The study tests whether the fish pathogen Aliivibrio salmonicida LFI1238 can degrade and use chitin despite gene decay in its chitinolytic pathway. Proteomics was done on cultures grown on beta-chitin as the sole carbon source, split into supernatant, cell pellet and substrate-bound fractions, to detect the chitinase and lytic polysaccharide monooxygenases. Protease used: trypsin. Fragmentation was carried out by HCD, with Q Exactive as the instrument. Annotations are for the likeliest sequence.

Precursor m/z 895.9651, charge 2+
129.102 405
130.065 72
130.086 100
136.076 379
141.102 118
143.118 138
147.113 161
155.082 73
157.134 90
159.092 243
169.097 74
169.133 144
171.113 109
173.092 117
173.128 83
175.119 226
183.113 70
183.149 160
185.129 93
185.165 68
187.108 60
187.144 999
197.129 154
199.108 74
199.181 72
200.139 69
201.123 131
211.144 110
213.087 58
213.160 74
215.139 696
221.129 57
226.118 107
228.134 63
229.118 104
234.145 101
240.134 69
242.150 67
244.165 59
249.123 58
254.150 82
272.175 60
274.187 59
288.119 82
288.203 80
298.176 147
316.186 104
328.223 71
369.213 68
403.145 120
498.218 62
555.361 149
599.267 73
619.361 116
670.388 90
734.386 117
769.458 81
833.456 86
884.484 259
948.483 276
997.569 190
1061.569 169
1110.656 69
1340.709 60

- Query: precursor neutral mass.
  1789.916 Da, from (m/z − 1.00728) × 2.

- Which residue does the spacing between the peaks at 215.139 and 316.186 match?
  For a gap of 101.047, the match is threonine (T), with residue mass 101.048.

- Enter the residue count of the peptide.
  Peptide length = 16 residues.

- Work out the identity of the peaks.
  187.14 -> a2, 215.14 -> b2, 948.48 -> y8, 884.48 -> y8-CH4SO, 175.12 -> y1, 997.57 -> y9-CH4SO, 1061.57 -> y9, 197.13 -> b2-H2O, 555.36 -> y5-CH4SO, 298.18 -> b3-H2O, 403.15 -> int TADD, 734.39 -> y6, 619.36 -> y5, 316.19 -> b3, 670.39 -> y6-CH4SO, 833.46 -> y7, 288.12 -> int TAD, 769.46 -> y7-CH4SO, 288.20 -> y2, 599.27 -> b6-H2O, 1110.66 -> y10-CH4SO, 369.21 -> b4-H2O, 1340.71 -> y12-CH4SO

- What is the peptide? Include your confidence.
  TLTADDLIDVDALM[Oxidation]IR
Posterior probability: 99%

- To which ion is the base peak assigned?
  The peak at m/z 187.144 belongs to a2, i.e. the first 2 residues (TL), charge 1+, minus CO.

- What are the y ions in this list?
  y1, y2, y5, y6, y7, y8 and y9.

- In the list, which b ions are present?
  b2 and b3.